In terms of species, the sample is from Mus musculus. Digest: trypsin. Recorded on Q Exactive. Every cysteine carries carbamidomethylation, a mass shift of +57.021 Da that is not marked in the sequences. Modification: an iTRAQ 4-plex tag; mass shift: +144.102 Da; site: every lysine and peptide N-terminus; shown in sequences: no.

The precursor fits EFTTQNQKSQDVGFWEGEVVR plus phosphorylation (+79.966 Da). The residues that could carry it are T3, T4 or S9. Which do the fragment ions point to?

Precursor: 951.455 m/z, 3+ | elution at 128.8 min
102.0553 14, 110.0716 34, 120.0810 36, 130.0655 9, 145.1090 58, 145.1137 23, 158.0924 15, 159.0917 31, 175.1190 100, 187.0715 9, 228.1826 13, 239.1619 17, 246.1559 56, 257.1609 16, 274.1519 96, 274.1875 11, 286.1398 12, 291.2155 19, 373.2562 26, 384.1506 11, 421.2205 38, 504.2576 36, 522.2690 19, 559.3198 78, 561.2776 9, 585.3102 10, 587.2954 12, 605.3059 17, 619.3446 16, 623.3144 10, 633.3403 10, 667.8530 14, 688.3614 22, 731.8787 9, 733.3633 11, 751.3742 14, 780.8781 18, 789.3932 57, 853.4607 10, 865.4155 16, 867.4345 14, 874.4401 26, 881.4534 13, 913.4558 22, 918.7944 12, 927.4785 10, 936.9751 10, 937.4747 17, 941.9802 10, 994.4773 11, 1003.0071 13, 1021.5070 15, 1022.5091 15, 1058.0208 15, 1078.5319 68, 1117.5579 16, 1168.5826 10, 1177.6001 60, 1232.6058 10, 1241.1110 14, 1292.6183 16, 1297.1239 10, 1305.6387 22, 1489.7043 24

Result: site S9, EFTTQNQKS[Phospho]QDVGFWEGEVVR. Ion(s) b5+ at 751.3742, b6+ at 865.4155 and y15++ at 994.4773: match for S9, no match for T4. Judged by b3+ at 522.2690, b5+ at 751.3742 and b6+ at 865.4155, the fit is to S9 and not to T3.

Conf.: very high, 99%
Labelled peaks: imm(E) at 102.0553 | imm(F) at 120.0810 | cleaved tag at 145.1090 | y1-NH3+ at 158.0924 | imm(W) at 159.0917 | y1+ at 175.1190 | int. EG at 187.0715 | a1+ at 246.1559 | y2-NH3+ at 257.1609 | b1+ at 274.1519 | y2+ at 274.1875 | int. GEV at 286.1398 | y3+ at 373.2562 | b2+ at 421.2205 | b3-H2O+ at 504.2576 | b3+ at 522.2690 | y5+ at 559.3198 | b4-H2O+ at 605.3059 | b4+ at 623.3144 | b8++ at 633.3403 | b9-H3PO4++ at 667.8530 | y6+ at 688.3614 | b10-H3PO4++ at 731.8787 | b5-H2O+ at 733.3633 | b5+ at 751.3742 | b11-H3PO4++ at 789.3932 | b6+ at 865.4155 | b13-H3PO4++ at 867.4345 | y7+ at 874.4401 | y14-H3PO4++ at 881.4534 | precursor-H3PO4+++ at 918.7944 | y15++ at 994.4773 | y8+ at 1021.5070 | y8+ isotope at 1022.5091 | y9+ at 1078.5319 | y10+ at 1177.6001 | b19-H3PO4++ at 1241.1110 | y11+ at 1292.6183 | y13-H3PO4+ at 1489.7043